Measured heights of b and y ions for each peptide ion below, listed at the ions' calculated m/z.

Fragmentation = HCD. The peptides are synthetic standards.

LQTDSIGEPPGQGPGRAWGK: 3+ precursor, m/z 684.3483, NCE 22
147.11|1%[y(1)] 204.13|1%[y(2)] 242.15|48%[b(2)] 343.20|7%[b(3)] 386.22|1%[y(7)²⁺]
390.21|1%[y(3)] 414.73|1%[y(8)²⁺] 458.22|3%[b(4)] 545.26|3%[b(5)] 555.79|1%[y(11)²⁺]
604.32|42%[y(12)²⁺] 658.34|5%[b(6)] 668.84|5%[y(13)²⁺] 697.35|48%[y(14)²⁺] 715.36|1%[b(7)]
753.89|9%[y(15)²⁺] 771.43|1%[y(7)] 797.41|14%[y(16)²⁺] 828.45|1%[y(8)] 844.40|4%[b(8)]
854.92|18%[y(17)²⁺] 905.45|100%[y(18)²⁺] 924.46|1%[b(18)²⁺] 941.46|1%[b(9)] 969.48|2%[y(19)²⁺]
1207.63|2%[y(12)]

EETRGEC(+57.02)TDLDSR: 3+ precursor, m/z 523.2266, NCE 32
175.12|13%[y(1)] 245.63|2%[y(4)²⁺] 259.09|19%[b(2)] 262.15|100%[y(2)] 287.14|2%[b(5)²⁺]
377.18|53%[y(3)] 490.26|56%[y(4)] 573.26|3%[b(5)] 604.77|5%[y(10)²⁺] 605.29|64%[y(5)]
655.29|35%[y(11)²⁺] 702.31|7%[b(6)] 706.34|35%[y(6)] 719.82|7%[y(12)²⁺] 862.34|3%[b(7)]
866.37|9%[y(7)] 1078.41|6%[b(9)]

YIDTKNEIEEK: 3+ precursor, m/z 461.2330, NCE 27
147.11|6%[y(1)] 276.16|11%[y(2)] 277.15|11%[b(2)] 392.18|1%[b(3)] 405.20|5%[y(3)]
432.71|1%[b(7)²⁺] 445.23|9%[y(7)²⁺] 493.23|1%[b(4)] 495.76|37%[y(8)²⁺] 518.28|6%[y(4)]
553.27|100%[y(9)²⁺] 553.77|46%[b(9)²⁺] 609.81|37%[y(10)²⁺] 647.32|5%[y(5)] 761.37|18%[y(6)]
864.41|2%[b(7)] 889.46|4%[y(7)] 990.51|3%[y(8)] 1105.54|1%[y(9)]

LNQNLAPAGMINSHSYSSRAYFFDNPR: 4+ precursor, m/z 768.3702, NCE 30
175.12|3%[y(1)] 228.13|24%[b(2)] 272.17|2%[y(2)] 356.19|16%[b(3)] 386.21|23%[y(3)]
470.24|14%[b(4)] 582.94|1%[y(14)³⁺] 583.32|8%[b(5)] 649.96|1%[y(16)³⁺] 654.36|4%[b(6)]
681.33|1%[b(19)³⁺] 687.66|4%[y(17)³⁺] 750.34|16%[y(19)³⁺] 761.86|4%[y(12)²⁺] 774.02|11%[y(20)³⁺]
795.38|4%[y(6)] 805.37|11%[y(13)²⁺] 806.37|100%[y(21)³⁺] 830.05|36%[y(22)³⁺] 873.90|9%[y(14)²⁺]
917.42|12%[y(15)²⁺] 943.45|4%[b(18)²⁺] 958.44|2%[y(7)] 974.44|31%[y(16)²⁺] 1030.98|18%[y(17)²⁺]
1096.50|4%[y(18)²⁺] 1125.01|14%[y(19)²⁺] 1160.53|11%[y(20)²⁺] 1209.06|34%[y(21)²⁺] 1244.58|5%[y(22)²⁺]

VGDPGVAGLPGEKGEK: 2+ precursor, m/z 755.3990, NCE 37
147.11|4%[y(1)] 157.10|4%[b(2)] 272.12|11%[b(3)] 276.16|1%[y(2)] 333.18|11%[y(3)]
369.18|3%[b(4)] 426.20|12%[b(5)] 461.27|17%[y(4)] 493.27|1%[y(10)²⁺] 525.27|12%[b(6)]
542.80|1%[y(11)²⁺] 571.31|1%[y(12)²⁺] 590.31|3%[y(5)] 596.30|3%[b(7)] 619.84|10%[y(13)²⁺]
647.34|6%[y(6)] 653.33|4%[b(8)] 744.39|100%[y(7)] 766.41|3%[b(9)] 857.47|8%[y(8)]
914.49|26%[y(9)] 985.53|37%[y(10)] 1084.60|5%[y(11)] 1141.62|9%[y(12)] 1238.67|4%[y(13)]

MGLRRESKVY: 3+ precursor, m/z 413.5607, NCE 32
182.08|32%[y(1)] 189.07|1%[b(2)] 281.15|2%[y(2)] 302.15|1%[b(3)] 307.68|1%[b(5)²⁺]
372.20|3%[b(6)²⁺] 391.21|1%[y(6)²⁺] 415.72|4%[b(7)²⁺] 458.25|1%[b(4)] 469.26|1%[y(7)²⁺]
479.77|100%[b(8)²⁺] 496.28|1%[y(4)] 525.81|1%[y(8)²⁺] 529.30|14%[b(9)²⁺] 554.32|6%[y(9)²⁺]
614.36|1%[b(5)] 830.43|1%[b(7)] 958.53|1%[b(8)]

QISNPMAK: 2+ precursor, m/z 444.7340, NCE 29
147.11|34%[y(1)] 218.15|35%[y(2)] 223.63|2%[y(4)²⁺] 242.15|5%[b(2)] 349.19|8%[y(3)]
446.24|100%[y(4)] 560.29|13%[y(5)] 647.32|86%[y(6)] 760.40|7%[y(7)]

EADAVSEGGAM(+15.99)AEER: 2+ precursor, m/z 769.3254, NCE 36
175.12|38%[y(1)] 201.09|18%[b(2)] 304.16|51%[y(2)] 316.11|98%[b(3)] 387.15|54%[b(4)]
418.68|1%[y(8)²⁺] 433.20|12%[y(3)] 486.22|8%[b(5)] 504.24|21%[y(4)] 573.25|2%[b(6)]
651.28|9%[y(5)] 722.31|5%[y(6)] 779.34|15%[y(7)] 836.36|58%[y(8)] 965.40|25%[y(9)]
1034.41|10%[b(11)] 1052.43|100%[y(10)] 1151.50|18%[y(11)] 1222.54|3%[y(12)] 1337.56|2%[y(13)]

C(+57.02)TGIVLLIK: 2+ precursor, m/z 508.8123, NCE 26
147.11|17%[y(1)] 260.20|12%[y(2)] 262.09|32%[b(2)] 319.11|12%[b(3)] 349.76|1%[y(6)²⁺]
373.28|10%[y(3)] 378.27|1%[y(7)²⁺] 428.80|1%[y(8)²⁺] 432.19|7%[b(4)] 486.36|15%[y(4)]
531.26|4%[b(5)] 585.43|37%[y(5)] 644.34|5%[b(6)] 698.52|10%[y(6)] 755.54|100%[y(7)]
757.43|5%[b(7)] 856.59|20%[y(8)] 870.51|1%[b(8)]

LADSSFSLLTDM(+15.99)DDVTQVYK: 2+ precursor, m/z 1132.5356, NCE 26
147.11|9%[y(1)] 300.16|9%[b(3)] 310.18|52%[y(2)] 387.19|9%[b(4)] 409.24|21%[y(3)]
474.22|5%[b(5)] 537.30|17%[y(4)] 621.29|15%[b(6)] 638.35|30%[y(5)] 708.32|20%[b(7)]
737.42|10%[y(6)] 821.40|32%[b(8)] 822.40|13%[y(14)²⁺] 852.45|5%[y(7)] 895.93|4%[y(15)²⁺]
934.49|28%[b(9)] 939.45|3%[y(16)²⁺] 967.47|12%[y(8)] 1035.54|5%[b(10)] 1114.51|33%[y(9)]
1229.54|49%[y(10)] 1330.58|100%[y(11)] 1443.67|59%[y(12)] 1556.75|17%[y(13)] 1643.78|14%[y(14)]
1790.85|3%[y(15)]

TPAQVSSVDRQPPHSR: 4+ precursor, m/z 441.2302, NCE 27
175.12|23%[y(1)] 199.11|29%[b(2)] 262.15|9%[y(2)] 270.14|6%[b(3)] 293.16|8%[y(7)³⁺]
297.16|16%[y(5)²⁺] 398.20|14%[b(4)] 422.55|19%[y(11)³⁺] 439.24|14%[y(7)²⁺] 455.57|21%[y(12)³⁺]
496.26|14%[y(4)] 496.75|11%[y(8)²⁺] 498.26|9%[y(13)³⁺] 521.27|7%[b(10)²⁺] 521.94|20%[y(14)³⁺]
546.29|9%[y(9)²⁺] 554.29|73%[y(15)³⁺] 585.30|8%[b(11)²⁺] 589.80|40%[y(10)²⁺] 633.32|90%[y(11)²⁺]
633.83|53%[b(12)²⁺] 682.86|100%[y(12)²⁺] 746.88|25%[y(13)²⁺] 782.40|10%[y(14)²⁺]